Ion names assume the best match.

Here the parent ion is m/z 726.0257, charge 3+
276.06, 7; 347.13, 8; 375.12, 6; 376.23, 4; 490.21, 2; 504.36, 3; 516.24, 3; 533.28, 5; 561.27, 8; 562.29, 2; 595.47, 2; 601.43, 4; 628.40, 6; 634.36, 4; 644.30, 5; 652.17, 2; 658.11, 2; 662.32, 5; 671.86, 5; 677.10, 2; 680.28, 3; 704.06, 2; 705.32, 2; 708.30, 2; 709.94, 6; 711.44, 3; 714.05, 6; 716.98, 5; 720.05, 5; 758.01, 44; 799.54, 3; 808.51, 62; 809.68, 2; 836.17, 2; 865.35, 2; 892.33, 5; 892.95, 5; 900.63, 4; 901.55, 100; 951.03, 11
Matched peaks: y13++ 901.55; y12++ 808.51; y11++ 758.01; y14++ 951.03; b5 561.27; b3 276.06; b4 375.12; y9++ 671.86; b6-H2O 644.30; b6 662.32; b5 isotope 562.29
Peptide: FGAVWTGDNTAEWDHLK[TMT6plex]
Confidence: fairly confident
Modified residues: a TMT 6/10/11-plex tag on K17
Mass error: -1.6 ppm
Share of listed intensity explained: 71%
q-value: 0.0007
Protein: Neutral alpha-glucosidase AB (GANAB, Q14697)
Protein positions: 611-627
Neutral mass: 2175.055 Da
Stretches of unproven order: F1-A3, G7-D8, N9-K17

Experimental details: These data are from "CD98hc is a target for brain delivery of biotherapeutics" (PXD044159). The sample was taken from Homo sapiens. Brain capillaries lysed in DDM buffer, sonicated, reduced/alkylated, TCA-precipitated, LysC/trypsin digested, TMT 10-plex labelled, pooled, high-pH reversed-phase fractionated into 8 fractions; LC-MS2/MS3 on Orbitrap Fusion. Digestion was done with trypsin. Mass spectrometer Orbitrap Fusion, fragmentation CID. Low-resolution MS/MS; allow 0.5 m/z on fragment masses.